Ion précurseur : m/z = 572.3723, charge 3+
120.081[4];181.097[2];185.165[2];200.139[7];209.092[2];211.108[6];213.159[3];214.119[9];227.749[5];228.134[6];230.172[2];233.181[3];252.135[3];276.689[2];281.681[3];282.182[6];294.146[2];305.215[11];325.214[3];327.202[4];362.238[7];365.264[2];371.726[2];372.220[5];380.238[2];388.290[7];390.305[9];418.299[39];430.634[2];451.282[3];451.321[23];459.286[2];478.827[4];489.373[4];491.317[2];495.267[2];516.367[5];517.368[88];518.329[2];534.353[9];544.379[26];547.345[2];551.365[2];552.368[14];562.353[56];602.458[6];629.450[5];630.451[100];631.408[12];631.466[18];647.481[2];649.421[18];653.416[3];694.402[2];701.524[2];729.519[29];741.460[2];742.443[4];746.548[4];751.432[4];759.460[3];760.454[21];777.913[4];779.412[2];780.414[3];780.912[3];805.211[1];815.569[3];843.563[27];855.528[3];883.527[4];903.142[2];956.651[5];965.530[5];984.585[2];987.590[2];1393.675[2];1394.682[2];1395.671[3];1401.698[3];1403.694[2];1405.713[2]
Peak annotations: none made
Match: unidentified

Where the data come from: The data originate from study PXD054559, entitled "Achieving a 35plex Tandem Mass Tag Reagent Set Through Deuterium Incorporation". Source organism: Homo sapiens. Conditions of this sample: material: cells. Cleaved with trypsin. Fragment ions were generated by HCD.